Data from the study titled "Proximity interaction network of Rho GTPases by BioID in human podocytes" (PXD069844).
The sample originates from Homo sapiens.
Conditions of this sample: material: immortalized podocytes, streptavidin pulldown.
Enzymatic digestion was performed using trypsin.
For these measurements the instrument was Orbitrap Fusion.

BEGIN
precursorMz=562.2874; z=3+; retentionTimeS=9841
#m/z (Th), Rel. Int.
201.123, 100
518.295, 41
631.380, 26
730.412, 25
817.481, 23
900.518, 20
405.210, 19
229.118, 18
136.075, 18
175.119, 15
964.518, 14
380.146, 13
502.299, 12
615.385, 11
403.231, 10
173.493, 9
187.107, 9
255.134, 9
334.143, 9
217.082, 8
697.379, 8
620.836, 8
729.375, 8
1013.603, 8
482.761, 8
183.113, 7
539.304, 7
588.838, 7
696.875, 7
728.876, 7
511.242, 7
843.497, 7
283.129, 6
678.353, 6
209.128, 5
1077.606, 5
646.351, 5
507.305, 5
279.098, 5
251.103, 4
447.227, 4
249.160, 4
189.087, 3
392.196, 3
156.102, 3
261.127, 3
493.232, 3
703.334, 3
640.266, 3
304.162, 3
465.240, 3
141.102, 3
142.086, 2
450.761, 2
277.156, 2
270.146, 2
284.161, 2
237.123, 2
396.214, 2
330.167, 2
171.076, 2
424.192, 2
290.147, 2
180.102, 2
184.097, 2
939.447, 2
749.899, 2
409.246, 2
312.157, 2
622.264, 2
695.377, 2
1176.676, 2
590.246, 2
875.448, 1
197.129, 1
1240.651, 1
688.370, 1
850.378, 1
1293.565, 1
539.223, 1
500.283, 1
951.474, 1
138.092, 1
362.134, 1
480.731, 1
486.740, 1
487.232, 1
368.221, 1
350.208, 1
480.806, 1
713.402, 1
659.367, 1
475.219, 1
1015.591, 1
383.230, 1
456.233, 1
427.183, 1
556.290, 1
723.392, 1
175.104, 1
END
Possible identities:
1. DLTDYLM[+15.9949]K[+58.0055]ILTER, more likely than not, 75%
2. something else, less likely, 25%
Fragment ions: 136.08 imm Y, 175.12 y1, 189.09 int(TD-CO), 201.12 a2, 217.08 int(TD), 229.12 b2, 249.16 int(YL-CO), 251.10 int(DY-CO), 261.13 int(LM[+15.9949]), 277.16 int(YL), 279.10 int(DY), 304.16 y2, 312.16 b3-H2O, 330.17 b3, 334.14 int(M[+15.9949]K[+58.0055]), 362.13 int(TDY-H2O), 380.15 int(TDY), 405.21 y3, 409.25 y6++, 424.19 int(YLM[+15.9949]), 427.18 b4-H2O, 447.23 int(LM[+15.9949]K[+58.0055]), 450.76 y7-CH4SO++, 482.76 y7++, 493.23 int(LTDY), 500.28 y4-H2O, 507.31 y8-CH4SO++, 518.30 y4, 539.30 y8++, 556.29 p-H2O+++, 588.84 y9-CH4SO++, 590.25 b5-H2O, 620.84 y9++, 631.38 y5, 646.35 y10-CH4SO++, 678.35 y10++, 696.88 y11-CH4SO++, 697.38 y11-CH4SO++ M+1, 703.33 b6-H2O, 728.88 y11++, 729.38 y11++ M+1, 817.48 y6, 850.38 b7-H2O, 900.52 y7-CH4SO, 964.52 y7, 1013.60 y8-CH4SO, 1077.61 y8, 1240.65 y9